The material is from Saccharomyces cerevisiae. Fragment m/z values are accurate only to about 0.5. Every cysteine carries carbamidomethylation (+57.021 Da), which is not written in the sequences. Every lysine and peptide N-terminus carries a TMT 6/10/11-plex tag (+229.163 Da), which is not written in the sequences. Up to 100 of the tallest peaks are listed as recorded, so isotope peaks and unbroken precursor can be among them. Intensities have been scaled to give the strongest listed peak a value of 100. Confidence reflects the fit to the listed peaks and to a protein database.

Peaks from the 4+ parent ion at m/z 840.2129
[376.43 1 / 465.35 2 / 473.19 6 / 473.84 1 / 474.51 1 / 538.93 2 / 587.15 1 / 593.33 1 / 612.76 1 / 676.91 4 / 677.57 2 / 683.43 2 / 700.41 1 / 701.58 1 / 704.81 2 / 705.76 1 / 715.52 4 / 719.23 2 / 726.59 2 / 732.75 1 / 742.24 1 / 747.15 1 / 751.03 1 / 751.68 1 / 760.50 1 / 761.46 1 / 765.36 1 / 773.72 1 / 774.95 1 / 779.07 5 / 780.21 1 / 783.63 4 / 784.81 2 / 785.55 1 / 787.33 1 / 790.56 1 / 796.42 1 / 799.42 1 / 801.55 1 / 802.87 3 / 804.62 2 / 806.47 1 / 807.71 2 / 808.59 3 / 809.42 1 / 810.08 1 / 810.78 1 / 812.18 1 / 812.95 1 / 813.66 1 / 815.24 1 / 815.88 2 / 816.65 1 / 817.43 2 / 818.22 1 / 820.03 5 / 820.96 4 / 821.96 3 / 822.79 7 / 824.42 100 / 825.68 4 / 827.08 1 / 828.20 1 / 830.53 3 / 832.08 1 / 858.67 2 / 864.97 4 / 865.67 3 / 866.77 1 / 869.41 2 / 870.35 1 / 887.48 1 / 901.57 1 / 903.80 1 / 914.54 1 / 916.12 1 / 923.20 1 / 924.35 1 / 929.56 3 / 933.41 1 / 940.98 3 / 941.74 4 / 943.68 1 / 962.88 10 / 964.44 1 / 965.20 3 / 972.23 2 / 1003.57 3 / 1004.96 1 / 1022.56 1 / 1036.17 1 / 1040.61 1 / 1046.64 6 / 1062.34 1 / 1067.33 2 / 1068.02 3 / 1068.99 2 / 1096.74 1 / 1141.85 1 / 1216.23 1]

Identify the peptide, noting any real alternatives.
AGDKVFFEGFGDEAPM(ox)KQLNPK
Certainty: 99%

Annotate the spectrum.
676.91 (b8(2+)), 683.43 (y4-NH3), 715.52 (y8(2+)), 779.07 (b10(2+)), 807.71 (b11(2+)), 830.53 (b4), 864.97 (b12(2+)), 962.88 (y19(3+) or b20(3+)), 965.20 (b14(2+)), 1003.57 (y14(2+)), 1068.02 (y15(2+))